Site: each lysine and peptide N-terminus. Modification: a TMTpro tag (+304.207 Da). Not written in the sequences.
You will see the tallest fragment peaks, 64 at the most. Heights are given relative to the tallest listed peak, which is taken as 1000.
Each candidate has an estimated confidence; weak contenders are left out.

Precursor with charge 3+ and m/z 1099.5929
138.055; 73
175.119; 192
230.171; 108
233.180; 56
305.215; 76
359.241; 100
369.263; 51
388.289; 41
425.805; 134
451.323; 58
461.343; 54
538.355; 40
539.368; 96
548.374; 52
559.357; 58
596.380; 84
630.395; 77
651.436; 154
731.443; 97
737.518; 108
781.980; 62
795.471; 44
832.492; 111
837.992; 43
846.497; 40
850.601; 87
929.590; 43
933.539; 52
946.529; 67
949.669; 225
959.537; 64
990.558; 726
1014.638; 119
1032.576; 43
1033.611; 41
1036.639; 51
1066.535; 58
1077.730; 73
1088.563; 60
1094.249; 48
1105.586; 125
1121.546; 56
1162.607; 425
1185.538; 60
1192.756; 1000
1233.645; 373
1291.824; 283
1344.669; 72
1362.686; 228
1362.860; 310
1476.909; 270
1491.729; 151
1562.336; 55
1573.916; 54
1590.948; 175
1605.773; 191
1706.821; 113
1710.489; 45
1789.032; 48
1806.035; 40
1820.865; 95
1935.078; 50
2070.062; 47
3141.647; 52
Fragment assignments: y1 (175.119), y3 (359.241), y5 (559.357), y6 (630.395), y7 (731.443), y8 (832.492), y9 (933.539), y10 (990.558), y11 (1105.586), y12 (1162.607), y13 (1233.645), y14 (1362.686), y15 (1491.729), y16 (1605.773), y17 (1706.821), y18 (1820.865), b1 (737.518), b1++ (369.263), b2 (850.601), b2++ (425.805), b3 (949.669), b4 (1077.730), b4++ (539.368), b5 (1192.756), b6 (1291.824), b7 (1362.860), b8 (1476.909), b9 (1590.948), b10++ (846.497), b11 (1806.035), b12 (1935.078), y11-NH3 (1088.563), y14-H2O (1344.669), b9-NH3 (1573.916), b10-NH3++ (837.992), b12-NH3++ (959.537), cleaved tag (305.215)
Leading candidate: KLVQDVANNTNEEAGDGTTTATVLAR
Est. probability: 0.99
Modified residues: only the fixed ones | Calculated monoisotopic mass: 3295.7505 Da | Error: +1.9 ppm | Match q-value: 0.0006 | Source protein: 60 kDa heat shock protein, mitochondrial (Hspd1, P63038) | Taxon: Mus musculus | Neutral mass: 3295.757 Da | Cleavage: one end was not made by the enzyme

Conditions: The sample under study is from Mus musculus. Proteins were proteolysed with trypsin. These spectra were measured on Orbitrap Fusion Lumos.